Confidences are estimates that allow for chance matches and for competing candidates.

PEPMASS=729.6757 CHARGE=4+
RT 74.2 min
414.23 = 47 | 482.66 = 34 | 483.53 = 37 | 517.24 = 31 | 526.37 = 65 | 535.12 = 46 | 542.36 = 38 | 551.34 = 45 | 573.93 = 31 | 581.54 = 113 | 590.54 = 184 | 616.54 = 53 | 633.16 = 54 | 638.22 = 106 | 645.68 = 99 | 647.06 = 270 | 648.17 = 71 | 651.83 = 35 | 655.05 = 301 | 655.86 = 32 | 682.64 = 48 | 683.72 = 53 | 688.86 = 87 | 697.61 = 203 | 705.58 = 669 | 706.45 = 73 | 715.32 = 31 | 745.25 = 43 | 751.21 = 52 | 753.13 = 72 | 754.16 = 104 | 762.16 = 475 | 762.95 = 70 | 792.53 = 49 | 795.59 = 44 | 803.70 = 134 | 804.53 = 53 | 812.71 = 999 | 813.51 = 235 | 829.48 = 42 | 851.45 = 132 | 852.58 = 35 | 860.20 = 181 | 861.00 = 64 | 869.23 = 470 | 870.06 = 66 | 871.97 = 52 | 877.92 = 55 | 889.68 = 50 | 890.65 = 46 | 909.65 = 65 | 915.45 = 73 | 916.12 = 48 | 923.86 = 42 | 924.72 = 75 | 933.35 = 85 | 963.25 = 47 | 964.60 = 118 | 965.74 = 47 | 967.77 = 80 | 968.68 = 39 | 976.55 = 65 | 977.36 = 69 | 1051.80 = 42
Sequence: TALQKPVLLSQLTLTPLVDHVISLC(+57.02)R
Estimated confidence: almost certain, 99%
Formula: C131H227N35O37S
Calculated monoisotopic mass: 2914.6678 Da
Error: +2.0 ppm
Matched intensity: 60%
Cleavages seen: 10 of 25
From protein: Uncharacterized protein (Tb08.28A12.190, Q57WL3)
Location: 554-579
Observed mass: 2914.674 Da
Order taken from the database: T1-Q4, P6-L8, S10-Q11, P16-I22, S23-R26
Interpreted peaks: b4 at 414.23; y4 at 535.12; b5 at 542.36; b11++ at 590.54; b12++ at 647.06; y11++ at 655.05; b13++ at 697.61; y12++ at 705.58; b14++ at 754.16; y13++ at 762.16; y14++ at 812.71; b8 at 851.45; b8 isotope at 852.58; y15-H2O++ at 860.20; y15++ at 869.23; b9 at 964.60; b9 isotope at 965.74; y17++ at 976.55

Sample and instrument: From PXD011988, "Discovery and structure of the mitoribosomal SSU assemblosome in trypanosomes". The biological source of the sample is Trypanosoma brucei brucei TREU927. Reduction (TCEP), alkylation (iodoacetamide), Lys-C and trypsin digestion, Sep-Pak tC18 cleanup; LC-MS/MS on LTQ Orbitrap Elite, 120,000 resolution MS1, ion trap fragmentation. Proteolysis: trypsin. Mass spectrometer: LTQ Orbitrap Elite. The fragment scans are low resolution (about ±0.5 m/z).